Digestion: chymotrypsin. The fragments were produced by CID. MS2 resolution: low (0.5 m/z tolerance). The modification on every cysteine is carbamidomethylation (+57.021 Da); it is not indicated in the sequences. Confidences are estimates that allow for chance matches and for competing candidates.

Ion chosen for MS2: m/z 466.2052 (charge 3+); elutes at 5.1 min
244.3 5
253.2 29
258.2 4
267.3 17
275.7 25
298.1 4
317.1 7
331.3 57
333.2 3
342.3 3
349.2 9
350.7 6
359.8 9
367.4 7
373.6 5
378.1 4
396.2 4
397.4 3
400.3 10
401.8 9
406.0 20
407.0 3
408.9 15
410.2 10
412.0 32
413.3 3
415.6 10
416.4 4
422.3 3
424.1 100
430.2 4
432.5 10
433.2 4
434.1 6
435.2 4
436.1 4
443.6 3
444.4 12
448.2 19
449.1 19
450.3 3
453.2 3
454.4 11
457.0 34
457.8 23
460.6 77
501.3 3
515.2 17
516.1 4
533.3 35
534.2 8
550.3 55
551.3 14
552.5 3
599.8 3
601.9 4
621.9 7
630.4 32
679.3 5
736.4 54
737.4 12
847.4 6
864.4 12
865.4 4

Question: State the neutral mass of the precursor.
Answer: Evaluating 3 × (m/z − 1.00728) gives 1395.594 Da.

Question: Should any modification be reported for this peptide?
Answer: None.

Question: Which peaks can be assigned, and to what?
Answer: 424.1 b8^2, 460.6 precursor-H2O^3, 331.3 b6^2, 550.3 y4, 736.4 y6, 533.3 b5, 630.4 y11^2, 275.7 y4^2, 406.0 b11^3, 267.3 b5^2, 515.2 b5-H2O, 551.3 y4 13C, 737.4 y6 13C, 864.4 y7, 432.5 y7^2, 401.8 y10^3, 359.8 b7^2 or y6-H2O^2, 534.2 b5 13C, 847.4 b8, 679.3 y5, 601.9 y10^2, 865.4 y7 13C, 396.2 b4, 378.1 b4-H2O, 453.2 y3, 501.3 y8^2

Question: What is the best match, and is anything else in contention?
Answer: HGNSHQGEPRDY [very strong]

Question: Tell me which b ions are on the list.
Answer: b4, b5, b6, b8 and b11.